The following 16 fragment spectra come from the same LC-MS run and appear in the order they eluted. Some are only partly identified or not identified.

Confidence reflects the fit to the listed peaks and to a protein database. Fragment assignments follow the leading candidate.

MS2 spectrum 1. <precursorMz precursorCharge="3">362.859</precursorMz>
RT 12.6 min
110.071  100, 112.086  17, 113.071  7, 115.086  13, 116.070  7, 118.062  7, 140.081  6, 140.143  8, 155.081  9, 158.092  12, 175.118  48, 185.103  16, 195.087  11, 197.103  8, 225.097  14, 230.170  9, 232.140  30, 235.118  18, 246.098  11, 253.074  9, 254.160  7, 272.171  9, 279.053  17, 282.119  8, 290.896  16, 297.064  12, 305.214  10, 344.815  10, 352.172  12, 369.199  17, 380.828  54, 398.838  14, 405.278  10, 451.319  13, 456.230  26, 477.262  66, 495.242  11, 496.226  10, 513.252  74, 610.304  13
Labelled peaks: 175.12 (y1 +R), 232.14 (y2 +G), 369.20 (y3 +H), 185.10 (y3^2+), 456.23 (y4 +S), 513.25 (y5 +G), 610.30 (y6 +P), 477.26 (b2 +(tmtpro)-GD), 158.09 (y1-NH3), 352.17 (y3-NH3), 495.24 (y5-H2O), 496.23 (y5-NH3), 155.08 (int PG), 195.09 (int HG), 197.10 (int SH-CO), 225.10 (int SH), 282.12 (int GSH), 110.07 (imm H), 112.09 (imm R-NH3), 305.21 (tag ion)
Candidate sequences:
  (tmtpro)-GDPGSHGR (prob. 0.99)
Molecular formula: C38[13C]7H72N14[15N]2O15
Calculated monoisotopic mass: 1085.5539 Da
Bond coverage: 6 of 7
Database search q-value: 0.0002
Residues the ladder does not order: G1-D2

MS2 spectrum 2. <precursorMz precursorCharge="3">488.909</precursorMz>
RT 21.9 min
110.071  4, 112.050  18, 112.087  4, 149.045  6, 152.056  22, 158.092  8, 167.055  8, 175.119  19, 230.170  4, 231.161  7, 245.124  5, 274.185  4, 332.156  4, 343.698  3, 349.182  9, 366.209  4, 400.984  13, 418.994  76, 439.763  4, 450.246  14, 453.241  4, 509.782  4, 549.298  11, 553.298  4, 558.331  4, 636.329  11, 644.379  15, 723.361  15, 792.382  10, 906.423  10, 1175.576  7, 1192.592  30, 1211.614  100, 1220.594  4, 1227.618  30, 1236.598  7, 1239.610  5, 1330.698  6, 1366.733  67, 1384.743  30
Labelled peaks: 175.12 (y1 +R), 349.18 (y3 +SS), 549.30 (y5 +SL), 636.33 (y6 +S), 723.36 (y7 +S), 231.16 (b1^2+ +(tmtpro)-R), 158.09 (y1-NH3), 245.12 (y2-NH3), 332.16 (y3-NH3), 792.38 (y8-H3PO4), 906.42 (y9-H3PO4), 558.33 (b2-NH3), 644.38 (b3-H3PO4), 366.21 (b4-H3PO4^2+), 453.24 (b6-H3PO4^2+), 509.78 (b7-H3PO4^2+), 553.30 (b8-H3PO4^2+), 112.09 (imm R-NH3)
Candidate sequences:
  (tmtpro)-RNS(ph)SSSLSSR (prob. 0.95)
Molecular formula: C48[13C]7H99N18[15N]2O24P
Calculated monoisotopic mass: 1463.7054 Da
Bond coverage: 6 of 9
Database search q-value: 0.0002
Residues the ladder does not order: N2-S3, S6-L7

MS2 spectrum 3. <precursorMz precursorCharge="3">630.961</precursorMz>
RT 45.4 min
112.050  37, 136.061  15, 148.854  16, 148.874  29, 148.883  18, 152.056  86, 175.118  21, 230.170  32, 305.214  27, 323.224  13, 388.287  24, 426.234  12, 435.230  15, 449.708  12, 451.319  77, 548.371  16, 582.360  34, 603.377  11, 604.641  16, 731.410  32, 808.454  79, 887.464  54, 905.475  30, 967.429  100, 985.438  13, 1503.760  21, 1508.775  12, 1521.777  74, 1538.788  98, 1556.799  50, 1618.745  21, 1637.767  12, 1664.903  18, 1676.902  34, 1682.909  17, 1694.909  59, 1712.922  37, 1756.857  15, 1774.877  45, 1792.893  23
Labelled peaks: 451.32 (y1 +K(tmtpro)), 582.36 (y2 +M), 808.45 (y4 +PE), 731.41 (b4-H3PO4), 449.71 (b5-H3PO4^2+), 985.44 (b6-H3PO4), 305.21 (tag ion)
Candidate sequences:
  (tmtpro)-S(ph)RSNS(ph)SPEMK(tmtpro) (prob. 0.55)
  (tmtpro)-SRS(ph)NS(ph)SPEMK(tmtpro) (prob. 0.25)
  (tmtpro)-S(ph)RSNSS(ph)PEMK(tmtpro) (prob. 0.05)
  (tmtpro)-SRSNS(ph)S(ph)PEMK(tmtpro) (prob. 0.05)

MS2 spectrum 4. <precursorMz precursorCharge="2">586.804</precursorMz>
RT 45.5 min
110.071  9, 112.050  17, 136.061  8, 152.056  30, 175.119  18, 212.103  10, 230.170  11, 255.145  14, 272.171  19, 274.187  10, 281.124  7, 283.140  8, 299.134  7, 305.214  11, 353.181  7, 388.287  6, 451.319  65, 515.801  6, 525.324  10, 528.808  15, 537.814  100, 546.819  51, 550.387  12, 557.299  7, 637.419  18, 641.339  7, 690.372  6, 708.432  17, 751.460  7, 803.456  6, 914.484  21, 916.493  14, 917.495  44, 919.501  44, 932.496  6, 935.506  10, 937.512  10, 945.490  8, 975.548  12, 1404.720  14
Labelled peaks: 175.12 (y1 +R), 272.17 (y2 +P), 255.15 (y2-NH3), 690.37 (b4-H3PO4), 803.46 (b5-H3PO4), 537.81 (parent-H3PO4^2+), 305.21 (tag ion)
Candidate sequences:
  (tmtpro)-NS(ph)TTLPR (prob. 0.45)
  (tmtpro)-NST(ph)TLPR (prob. 0.30)
  (tmtpro)-NSTT(ph)LPR (prob. 0.25)

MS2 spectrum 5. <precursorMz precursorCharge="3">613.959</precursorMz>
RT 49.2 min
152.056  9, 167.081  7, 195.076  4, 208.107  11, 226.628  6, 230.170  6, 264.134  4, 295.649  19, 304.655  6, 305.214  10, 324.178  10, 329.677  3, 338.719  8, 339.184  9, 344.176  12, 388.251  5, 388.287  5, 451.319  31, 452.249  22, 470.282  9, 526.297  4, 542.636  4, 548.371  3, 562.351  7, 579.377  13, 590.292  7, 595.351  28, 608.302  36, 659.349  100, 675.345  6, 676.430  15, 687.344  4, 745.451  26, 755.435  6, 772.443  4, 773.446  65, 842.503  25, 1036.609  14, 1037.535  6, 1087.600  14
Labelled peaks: 451.32 (y1 +K(tmtpro)), 579.38 (y2 +Q), 676.43 (y3 +P), 338.72 (y3^2+), 1037.54 (y6 +PPS(ph)), 452.25 (b1 +(tmtpro)-M(ox)), 562.35 (y2-NH3), 745.45 (y4-H3PO4), 842.50 (y5-H3PO4), 470.28 (y6-H3PO4^2+), 1036.61 (y7-H3PO4), 608.30 (b3-H3PO4), 305.21 (tag ion)
Candidate sequences:
  (tmtpro)-M(ox)SS(ph)PPPS(ph)PQK(tmtpro) (prob. 0.80)
  (tmtpro)-M(ox)S(ph)SPPPS(ph)PQK(tmtpro) (prob. 0.20)

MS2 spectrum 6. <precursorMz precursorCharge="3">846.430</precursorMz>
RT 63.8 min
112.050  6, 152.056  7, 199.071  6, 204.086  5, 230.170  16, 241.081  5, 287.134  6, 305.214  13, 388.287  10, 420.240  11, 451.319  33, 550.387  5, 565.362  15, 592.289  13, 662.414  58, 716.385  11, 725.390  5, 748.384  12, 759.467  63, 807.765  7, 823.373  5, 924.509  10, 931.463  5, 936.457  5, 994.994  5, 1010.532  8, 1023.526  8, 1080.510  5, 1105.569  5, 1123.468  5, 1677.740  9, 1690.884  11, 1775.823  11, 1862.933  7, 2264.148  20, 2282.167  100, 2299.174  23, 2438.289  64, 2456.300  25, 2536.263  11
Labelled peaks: 451.32 (y1 +K(tmtpro)), 550.39 (y2 +V), 420.24 (b1 +(tmtpro)-D), 592.29 (b3 +GD), 823.37 (b6 +SGS), 936.46 (b7 +L), 1080.51 (b9 +GS), 924.51 (y16-H3PO4^2+), 1010.53 (y18-H3PO4^2+), 994.99 (b18-H3PO4^2+), 305.21 (tag ion)
Candidate sequences:
  (tmtpro)-DGDSGSLGSPSASRES(ph)LVK(tmtpro) (prob. 0.35)
  (tmtpro)-DGDSGSLGSPSAS(ph)RESLVK(tmtpro) (prob. 0.25)
  (tmtpro)-DGDSGSLGSPS(ph)ASRESLVK(tmtpro) (prob. 0.20)

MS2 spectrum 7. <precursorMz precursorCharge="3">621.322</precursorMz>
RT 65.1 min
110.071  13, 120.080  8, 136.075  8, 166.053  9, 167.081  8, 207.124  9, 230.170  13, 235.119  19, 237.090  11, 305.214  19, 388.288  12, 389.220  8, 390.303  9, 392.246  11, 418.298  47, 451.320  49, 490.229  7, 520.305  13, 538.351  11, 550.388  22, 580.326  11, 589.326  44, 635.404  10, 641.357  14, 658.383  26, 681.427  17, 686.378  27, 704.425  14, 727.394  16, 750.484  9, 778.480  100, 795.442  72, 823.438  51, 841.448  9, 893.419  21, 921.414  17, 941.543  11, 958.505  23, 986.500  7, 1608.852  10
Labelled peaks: 451.32 (y1 +K(tmtpro)), 550.39 (y2 +V), 681.43 (y3 +M), 778.48 (y4 +P), 941.54 (y5 +Y), 392.25 (b1 +(tmtpro)-S), 520.31 (b2 +Q), 921.41 (b5 +S(ph)PH), 589.33 (b3-H3PO4), 686.38 (b4-H3PO4), 823.44 (b5-H3PO4), 986.50 (b6-H3PO4), 893.42 (a5), 207.12 (int PH-CO), 235.12 (int PH), 110.07 (imm H), 136.08 (imm Y), 305.21 (tag ion)
Candidate sequences:
  (tmtpro)-SQS(ph)PHYPMVK(tmtpro) (prob. 0.99)
Molecular formula: C68[13C]14H131N16[15N]4O24PS
Calculated monoisotopic mass: 1860.9455 Da
Bond coverage: 7 of 9
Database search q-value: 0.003
Residues the ladder does not order: S3-H5

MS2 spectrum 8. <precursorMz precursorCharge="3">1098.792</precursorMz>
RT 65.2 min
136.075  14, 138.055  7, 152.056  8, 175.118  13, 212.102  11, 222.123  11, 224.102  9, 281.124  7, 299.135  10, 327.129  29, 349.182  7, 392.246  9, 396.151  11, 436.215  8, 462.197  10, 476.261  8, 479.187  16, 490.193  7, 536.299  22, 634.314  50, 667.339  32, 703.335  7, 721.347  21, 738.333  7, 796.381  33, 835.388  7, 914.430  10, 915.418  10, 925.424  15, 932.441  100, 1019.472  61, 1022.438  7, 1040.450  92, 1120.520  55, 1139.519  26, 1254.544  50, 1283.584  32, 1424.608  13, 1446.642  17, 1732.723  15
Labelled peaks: 175.12 (y1 +R), 349.18 (y3 +SS), 436.22 (y4 +S), 634.31 (y6 +PT), 721.35 (y7 +S), 835.39 (y8 +N), 932.44 (y9 +P), 1019.47 (y10 +S), 1120.52 (y11 +T), 1283.58 (y12 +Y), 1446.64 (y13 +Y), 392.25 (b1 +(tmtpro)-S), 536.30 (b3 +GS), 667.34 (b4 +M), 796.38 (b5 +E), 925.42 (b6 +E), 1040.45 (b7 +D), 1139.52 (b8 +V), 1254.54 (b9 +D), 703.34 (y7-H2O), 914.43 (y9-H2O), 915.42 (y9-NH3), 1022.44 (b7-H2O), 1424.61 (b11-H3PO4), 212.10 (int PN), 281.12 (int SPN-H2O), 299.14 (int SPN), 327.13 (int PGGD), 490.19 (int PGGDY), 136.08 (imm Y)
Candidate sequences:
  (tmtpro)-SGSMEEDVDTS(ph)PGGDYYTSPNSPTSSSR (prob. 0.95)
  (tmtpro)-SGSMEEDVDT(ph)SPGGDYYTSPNSPTSSSR (prob. 0.05)
Molecular formula: C125[13C]7H202N33[15N]2O59PS
Calculated monoisotopic mass: 3293.3516 Da
Bond coverage: 19 of 27
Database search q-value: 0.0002
Residues the ladder does not order: G2-S3, T10-D15, P23-T24

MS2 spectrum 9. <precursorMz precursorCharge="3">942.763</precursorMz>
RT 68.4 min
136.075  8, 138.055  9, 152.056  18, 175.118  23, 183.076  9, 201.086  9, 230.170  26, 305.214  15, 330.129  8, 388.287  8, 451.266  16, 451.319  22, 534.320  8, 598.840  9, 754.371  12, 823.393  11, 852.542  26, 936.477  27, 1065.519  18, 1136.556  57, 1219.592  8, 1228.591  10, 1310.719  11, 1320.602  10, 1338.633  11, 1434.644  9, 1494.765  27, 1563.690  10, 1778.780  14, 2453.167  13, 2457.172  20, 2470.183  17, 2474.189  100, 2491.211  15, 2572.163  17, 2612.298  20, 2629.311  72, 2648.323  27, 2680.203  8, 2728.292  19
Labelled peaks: 175.12 (y1 +R), 451.27 (y3 +YI), 754.37 (y6 +SSE), 852.54 (b2 +(tmtpro)-K(tmtpro)D), 534.32 (b4^2+ +SQ), 598.84 (b5^2+ +E), 1310.72 (b6 +N), 823.39 (y7-H3PO4), 936.48 (y8-H3PO4), 1065.52 (y9-H3PO4), 1136.56 (y10-H3PO4), 1494.77 (b8-H3PO4), 136.08 (imm Y), 305.21 (tag ion)
Candidate sequences:
  (tmtpro)-K(tmtpro)DSQENS(ph)DAELS(ph)SSEYIR (prob. 0.95)
Molecular formula: C99[13C]14H184N26[15N]4O49P2
Calculated monoisotopic mass: 2825.2655 Da
Bond coverage: 7 of 17
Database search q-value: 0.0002
Residues the ladder does not order: K1-D2, S3-Q4, S7-S12, S13-E15, Y16-I17

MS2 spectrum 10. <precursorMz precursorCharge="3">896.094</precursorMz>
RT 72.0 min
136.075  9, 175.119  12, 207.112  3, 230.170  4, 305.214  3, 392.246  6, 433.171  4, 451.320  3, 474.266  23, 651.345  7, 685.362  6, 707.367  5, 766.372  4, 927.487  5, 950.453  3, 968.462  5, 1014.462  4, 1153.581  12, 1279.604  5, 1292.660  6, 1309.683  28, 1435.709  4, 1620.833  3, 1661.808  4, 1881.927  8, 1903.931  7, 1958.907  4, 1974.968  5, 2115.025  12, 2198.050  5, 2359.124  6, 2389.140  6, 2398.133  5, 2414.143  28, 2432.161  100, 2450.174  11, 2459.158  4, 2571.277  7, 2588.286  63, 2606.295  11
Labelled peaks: 175.12 (y1 +R), 474.27 (y4 +PTT), 392.25 (b1 +(tmtpro)-S), 707.37 (b3 +WE), 968.46 (b6 +SSS), 1279.60 (b9 +PVD), 1435.71 (b10 +R), 1661.81 (b12 +PE), 1903.93 (b14 +LE), 1974.97 (b15 +A), 685.36 (y7-H3PO4), 927.49 (y9-H3PO4), 1153.58 (y11-H3PO4), 1309.68 (y12-H3PO4), 1620.83 (y15-H3PO4), 1881.93 (y18-H3PO4), 950.45 (b6-H2O), 2115.03 (b17-H3PO4), 305.21 (tag ion)
Candidate sequences:
  (tmtpro)-SWESSSPVDRPELEAAS(ph)PTTR (prob. 0.99)
Molecular formula: C105[13C]7H178N29[15N]2O43P
Calculated monoisotopic mass: 2685.2608 Da
Bond coverage: 10 of 20
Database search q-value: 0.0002
Residues the ladder does not order: W2-E3, P7-D9, P11-E12, L13-E14, A16-S17, P18-T20

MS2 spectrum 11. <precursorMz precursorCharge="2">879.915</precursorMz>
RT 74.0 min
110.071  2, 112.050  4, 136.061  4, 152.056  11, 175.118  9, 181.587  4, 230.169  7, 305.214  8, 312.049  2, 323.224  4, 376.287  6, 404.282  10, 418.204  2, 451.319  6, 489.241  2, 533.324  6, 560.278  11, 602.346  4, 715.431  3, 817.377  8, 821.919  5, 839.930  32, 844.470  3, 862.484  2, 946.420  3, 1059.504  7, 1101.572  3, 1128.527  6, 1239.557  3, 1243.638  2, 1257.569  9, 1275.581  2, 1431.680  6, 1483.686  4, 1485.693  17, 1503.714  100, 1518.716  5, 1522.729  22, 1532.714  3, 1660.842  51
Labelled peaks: 175.12 (y1 +R), 418.20 (y3 +NE), 489.24 (y4 +A), 560.28 (y5 +A), 817.38 (y7 +QE), 946.42 (y8 +E), 1059.50 (y9 +L), 404.28 (b1 +(tmtpro)-V), 533.32 (b2 +E), 1128.53 (y10-H3PO4), 1257.57 (y11-H3PO4), 602.35 (b3-H3PO4), 715.43 (b4-H3PO4), 844.47 (b5-H3PO4), 1101.57 (b7-H3PO4), 1243.64 (b9-H3PO4), 376.29 (a1), 305.21 (tag ion)
Candidate sequences:
  (tmtpro)-VES(ph)LEQEAANER (prob. 0.99)
Molecular formula: C63[13C]7H117N18[15N]2O30P
Calculated monoisotopic mass: 1757.8158 Da
Bond coverage: 9 of 11
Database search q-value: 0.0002
Residues the ladder does not order: Q6-E7, N10-E11

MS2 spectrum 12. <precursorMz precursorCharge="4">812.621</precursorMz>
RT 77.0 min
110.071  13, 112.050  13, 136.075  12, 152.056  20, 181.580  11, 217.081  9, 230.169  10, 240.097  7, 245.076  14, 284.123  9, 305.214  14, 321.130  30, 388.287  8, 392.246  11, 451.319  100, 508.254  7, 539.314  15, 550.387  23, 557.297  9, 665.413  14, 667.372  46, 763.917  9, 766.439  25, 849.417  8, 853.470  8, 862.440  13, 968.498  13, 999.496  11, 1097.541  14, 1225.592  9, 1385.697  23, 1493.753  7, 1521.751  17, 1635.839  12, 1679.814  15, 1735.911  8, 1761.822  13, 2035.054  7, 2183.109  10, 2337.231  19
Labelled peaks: 451.32 (y1 +K(tmtpro)), 392.25 (b1 +(tmtpro)-S), 539.31 (b2 +F), 667.37 (b3 +Q), 766.44 (b4 +V), 853.47 (b5 +S), 968.50 (b6 +D), 1097.54 (b7 +E), 1225.59 (b8 +Q), 1761.82 (y13-H3PO4), 217.08 (int TD), 245.08 (int DE), 284.12 (int PDA), 110.07 (imm H), 136.08 (imm Y), 305.21 (tag ion)
Candidate sequences:
  (tmtpro)-SFQVSDEQYPDATDEDLTS(ph)HM(ox)K(tmtpro) (prob. 0.35)
  (tmtpro)-SFQVSDEQYPDAT(ph)DEDLTSHM(ox)K(tmtpro) (prob. 0.30)
  (tmtpro)-SFQVSDEQYPDATDEDLT(ph)SHM(ox)K(tmtpro) (prob. 0.20)

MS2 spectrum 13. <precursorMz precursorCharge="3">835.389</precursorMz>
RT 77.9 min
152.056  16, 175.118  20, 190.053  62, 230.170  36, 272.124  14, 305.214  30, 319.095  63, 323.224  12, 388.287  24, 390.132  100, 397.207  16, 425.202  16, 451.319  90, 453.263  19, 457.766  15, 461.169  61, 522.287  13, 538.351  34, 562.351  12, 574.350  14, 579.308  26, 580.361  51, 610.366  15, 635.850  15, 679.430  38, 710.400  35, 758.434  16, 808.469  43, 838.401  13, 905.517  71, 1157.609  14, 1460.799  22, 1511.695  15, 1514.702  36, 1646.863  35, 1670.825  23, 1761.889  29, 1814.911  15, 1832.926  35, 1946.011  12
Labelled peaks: 451.32 (y1 +K(tmtpro)), 538.35 (y2 +S), 710.40 (y4 +GD), 190.05 (b1 +(ac)-M(ox)), 319.10 (b2 +E), 390.13 (b3 +A), 461.17 (b4 +A), 1460.80 (y11-H3PO4), 1646.86 (y13-H3PO4), 1761.89 (y14-H3PO4), 1832.93 (y15-H3PO4), 1946.01 (y16-H3PO4), 272.12 (int EAA), 305.21 (tag ion)
Candidate sequences:
  (ac)-M(ox)EAALADGEPDRSS(ph)LLGDSK(tmtpro) (prob. 0.65)
  (ac)-M(ox)EAALADGEPDRS(ph)SLLGDSK(tmtpro) (prob. 0.35)

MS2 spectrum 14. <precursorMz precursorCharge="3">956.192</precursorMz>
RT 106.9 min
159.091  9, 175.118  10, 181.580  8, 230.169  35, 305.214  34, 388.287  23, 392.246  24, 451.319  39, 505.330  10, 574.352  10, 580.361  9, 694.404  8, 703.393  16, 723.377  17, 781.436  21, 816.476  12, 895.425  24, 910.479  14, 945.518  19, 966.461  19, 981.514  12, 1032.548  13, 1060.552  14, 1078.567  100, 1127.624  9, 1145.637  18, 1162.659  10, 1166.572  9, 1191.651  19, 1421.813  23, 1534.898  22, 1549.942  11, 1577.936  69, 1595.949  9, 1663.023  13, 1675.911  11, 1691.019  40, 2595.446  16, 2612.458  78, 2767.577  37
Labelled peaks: 451.32 (y1 +K(tmtpro)), 580.36 (y2 +E), 694.40 (y3 +N), 781.44 (y4 +S), 910.48 (y5 +E), 981.51 (y6 +A), 1078.57 (y7 +P), 1191.65 (y8 +L), 392.25 (b1 +(tmtpro)-S), 505.33 (b2 +L), 1675.91 (b9), 1060.55 (y7-H2O), 574.35 (b3-H3PO4), 703.39 (b4-H3PO4), 816.48 (b5-H3PO4), 945.52 (b6-H3PO4), 1032.55 (b7-H3PO4), 1145.64 (b8-H3PO4), 1577.94 (b9-H3PO4), 1691.02 (b10-H3PO4), 305.21 (tag ion)
Candidate sequences:
  (tmtpro)-SLS(ph)ELESLK(tmtpro)LPAESNEK(tmtpro) (prob. 0.99)
Molecular formula: C104[13C]21H212N23[15N]6O43P
Calculated monoisotopic mass: 2865.5558 Da
Bond coverage: 10 of 16
Residues the ladder does not order: S3-K9

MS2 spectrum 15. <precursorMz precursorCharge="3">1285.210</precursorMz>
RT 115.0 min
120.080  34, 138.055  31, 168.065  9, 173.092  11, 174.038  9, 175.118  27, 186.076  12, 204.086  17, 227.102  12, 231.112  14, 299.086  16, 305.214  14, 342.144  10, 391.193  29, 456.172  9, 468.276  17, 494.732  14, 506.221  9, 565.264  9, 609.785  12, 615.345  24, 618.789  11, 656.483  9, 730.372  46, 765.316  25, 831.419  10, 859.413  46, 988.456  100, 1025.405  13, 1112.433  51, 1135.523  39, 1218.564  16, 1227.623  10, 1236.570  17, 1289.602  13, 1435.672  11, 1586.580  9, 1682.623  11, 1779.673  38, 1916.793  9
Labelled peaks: 175.12 (y1 +R), 391.19 (y3 +SE), 506.22 (y4 +D), 765.32 (y6 +C(cam)V), 1025.41 (y8 +ME), 1112.43 (y9 +S), 1682.62 (y14), 1779.67 (y15 +P), 468.28 (b1 +(tmtpro)-Y), 615.35 (b2 +F), 730.37 (b3 +D), 859.41 (b4 +E), 988.46 (b5 +E), 1135.52 (b6 +F), 1236.57 (b7 +T), 1435.67 (b9 +AQ), 1218.56 (b7-H2O), 1289.60 (b8-H2O), 831.42 (a4), 173.09 (int TA), 456.17 (int PDQD), 120.08 (imm F), 305.21 (tag ion)
Candidate sequences:
  (tmtpro)-YFDEEFTAQMITIT(ph)PPDQDDSMEC(cam)VDSER (prob. 0.75)
  (tmtpro)-YFDEEFTAQMIT(ph)ITPPDQDDSMEC(cam)VDSER (prob. 0.25)

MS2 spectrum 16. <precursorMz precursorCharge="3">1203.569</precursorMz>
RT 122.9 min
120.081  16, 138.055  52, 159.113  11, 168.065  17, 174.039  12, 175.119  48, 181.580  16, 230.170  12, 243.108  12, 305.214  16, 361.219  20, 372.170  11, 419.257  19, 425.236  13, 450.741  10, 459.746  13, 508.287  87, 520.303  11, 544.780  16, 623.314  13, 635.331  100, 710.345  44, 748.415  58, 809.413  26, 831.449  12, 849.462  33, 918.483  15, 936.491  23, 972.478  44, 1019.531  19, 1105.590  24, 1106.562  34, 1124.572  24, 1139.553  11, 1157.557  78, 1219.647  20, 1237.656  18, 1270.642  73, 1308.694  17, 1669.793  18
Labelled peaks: 175.12 (y1 +R), 361.22 (y3 +SV), 508.29 (y4 +F), 623.31 (y5 +D), 710.35 (y6 +S), 809.41 (y7 +V), 972.48 (y8 +Y), 1157.56 (y10 +GQ), 1270.64 (y11 +L), 419.26 (b1 +(tmtpro)-N), 520.30 (b2 +T), 635.33 (b3 +D), 748.42 (b4 +L), 849.46 (b5 +T), 936.49 (b6 +S), 1124.57 (b8 +TS), 1237.66 (b9 +L), 1308.69 (b10 +A), 1139.55 (y10-H2O), 1669.79 (y15-H3PO4), 831.45 (b5-H2O), 918.48 (b6-H2O), 1019.53 (b7-H2O), 1106.56 (b8-H2O), 1219.65 (b9-H2O), 243.11 (int NQ), 120.08 (imm F), 305.21 (tag ion)
Candidate sequences:
  (tmtpro)-NTDLTSTSLAGSNQFGS(ph)C(cam)ILGQYVSDFSVR (prob. 0.80)
  (tmtpro)-NTDLTSTSLAGS(ph)NQFGSC(cam)ILGQYVSDFSVR (prob. 0.15)

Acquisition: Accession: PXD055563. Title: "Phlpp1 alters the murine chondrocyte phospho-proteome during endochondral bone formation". Taxon: Mus musculus. Protease: trypsin. Instrument used: Orbitrap Fusion Lumos.